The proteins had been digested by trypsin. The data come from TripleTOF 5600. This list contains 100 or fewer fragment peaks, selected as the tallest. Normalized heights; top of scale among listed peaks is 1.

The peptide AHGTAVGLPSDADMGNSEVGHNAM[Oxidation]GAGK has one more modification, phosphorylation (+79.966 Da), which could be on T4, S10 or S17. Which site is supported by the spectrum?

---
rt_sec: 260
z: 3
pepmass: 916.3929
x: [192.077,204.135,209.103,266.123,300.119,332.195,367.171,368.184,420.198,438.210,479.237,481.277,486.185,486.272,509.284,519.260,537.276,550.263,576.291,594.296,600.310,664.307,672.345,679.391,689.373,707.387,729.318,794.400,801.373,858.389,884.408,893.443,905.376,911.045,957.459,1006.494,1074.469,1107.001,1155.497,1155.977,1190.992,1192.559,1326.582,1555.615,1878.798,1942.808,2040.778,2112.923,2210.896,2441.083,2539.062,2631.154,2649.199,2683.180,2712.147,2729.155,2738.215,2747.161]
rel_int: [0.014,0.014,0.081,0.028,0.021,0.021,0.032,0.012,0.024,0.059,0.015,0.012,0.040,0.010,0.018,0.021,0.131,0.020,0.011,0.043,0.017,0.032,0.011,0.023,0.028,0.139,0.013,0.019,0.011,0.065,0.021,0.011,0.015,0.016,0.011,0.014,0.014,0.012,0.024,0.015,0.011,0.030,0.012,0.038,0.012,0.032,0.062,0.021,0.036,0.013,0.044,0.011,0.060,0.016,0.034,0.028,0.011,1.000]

Ion evidence (b_11 at 1006.494, b_13 at 1192.559 and y_15 at 1555.615) fits S17, not S10. Agreement with b_6 at 537.276, b_8 at 707.387 and y_20 at 2040.778 is found for S17 but not for T4. The modification resides on S17; written in full, AHGTAVGLPSDADMGNS[Phospho]EVGHNAM[Oxidation]GAGK.

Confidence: 0.99
Fragment assignments: 204.14 [y_2 +GK] | 332.20 [y_4 +GA] | 479.24 [y_5 +M[Oxidation]] | 550.26 [y_6 +A] | 664.31 [y_7 +N] | 801.37 [y_8 +H] | 858.39 [y_9 +G] | 957.46 [y_10 +V] | 1555.62 [y_15] | 2040.78 [y_20] | 2210.90 [y_22 +GL] | 1155.50 [y_23(2+) +V] | 1190.99 [y_24(2+) +A] | 2539.06 [y_26 +GT] | 209.10 [b_2 +AH] | 266.12 [b_3 +G] | 367.17 [b_4 +T] | 438.21 [b_5 +A] | 537.28 [b_6 +V] | 594.30 [b_7 +G] | 707.39 [b_8 +L] | 1006.49 [b_11 +PSD] | 1192.56 [b_13 +AD] | 600.31 [y_7-64] | 1326.58 [y_14-98] | 729.32 [y_15-98(2+)] | 1942.81 [y_20-98] | 2112.92 [y_22-98] | 2441.08 [y_26-98] | 420.20 [b_5-18] | 519.26 [b_6-18] | 576.29 [b_7-18] | 689.37 [b_8-18] | 509.28 [a_6] | 679.39 [a_8] | 2747.16 [p] | 300.12 [PSD internal] | 486.19 [PSDAD internal]